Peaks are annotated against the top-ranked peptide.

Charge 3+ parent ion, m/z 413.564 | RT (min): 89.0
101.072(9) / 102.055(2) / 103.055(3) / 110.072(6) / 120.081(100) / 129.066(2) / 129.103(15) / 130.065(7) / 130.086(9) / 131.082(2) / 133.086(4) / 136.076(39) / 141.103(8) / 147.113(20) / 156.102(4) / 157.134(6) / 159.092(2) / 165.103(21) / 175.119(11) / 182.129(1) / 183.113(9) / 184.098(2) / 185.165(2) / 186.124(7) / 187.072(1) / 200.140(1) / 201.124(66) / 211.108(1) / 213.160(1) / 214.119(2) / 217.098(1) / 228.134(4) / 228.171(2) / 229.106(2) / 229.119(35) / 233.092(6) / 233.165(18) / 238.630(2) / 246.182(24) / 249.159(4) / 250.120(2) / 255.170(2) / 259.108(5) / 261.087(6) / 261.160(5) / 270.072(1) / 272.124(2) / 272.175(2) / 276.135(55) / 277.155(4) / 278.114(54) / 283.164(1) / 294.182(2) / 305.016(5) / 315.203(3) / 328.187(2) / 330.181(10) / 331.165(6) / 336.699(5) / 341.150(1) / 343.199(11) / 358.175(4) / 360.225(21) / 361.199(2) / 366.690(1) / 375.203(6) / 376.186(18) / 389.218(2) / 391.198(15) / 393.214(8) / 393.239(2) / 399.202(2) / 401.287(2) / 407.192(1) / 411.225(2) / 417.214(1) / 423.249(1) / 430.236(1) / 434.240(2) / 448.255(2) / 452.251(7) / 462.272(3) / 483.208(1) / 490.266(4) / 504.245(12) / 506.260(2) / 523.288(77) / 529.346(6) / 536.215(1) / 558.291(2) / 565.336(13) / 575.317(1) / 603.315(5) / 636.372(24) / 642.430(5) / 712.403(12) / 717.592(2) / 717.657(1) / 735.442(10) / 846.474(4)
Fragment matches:
147.113,y1
246.182,y2
360.225,y3
523.288,y4
636.372,y5
735.442,y6
229.119,b2
376.186,b3
504.245,b4
603.315,b5
129.103,y1-H2O
130.086,y1-NH3
228.171,y2-H2O
343.199,y3-NH3
506.260,y4-NH3
846.474,y7-NH3
211.108,b2-H2O
358.175,b3-H2O
201.124,a2
575.317,a5
185.165,int VI-CO
186.124,int NV-CO
200.140,int QV-CO
213.160,int VI
214.119,int NV
228.134,int QV
233.165,int LF-CO
249.159,int IY-CO
250.120,int YN-CO
261.160,int LF
276.135,int FQ
277.155,int IY
278.114,int YN
375.203,int FQV
389.218,int LFQ
391.198,int IYN
490.266,int VIYN
101.072,imm Q
120.081,imm F
136.076,imm Y
Leading candidate: DLFQVIYNVK, probability 99%
Mods: none | Formula: C59H91N13O16 | Cleavages seen: 8 of 9 | Observed mass: 1237.670 Da | Order not shown by the fragments: D1-L2

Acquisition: The sample comes from Homo sapiens. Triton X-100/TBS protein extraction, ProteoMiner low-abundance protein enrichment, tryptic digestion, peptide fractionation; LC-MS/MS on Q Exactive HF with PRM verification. Conditions of this sample: material: kidney tissue; method: LC-MS/MS, Q Exactive HF. Enzymatic digestion was performed using trypsin. MS2 fragmentation method: HCD.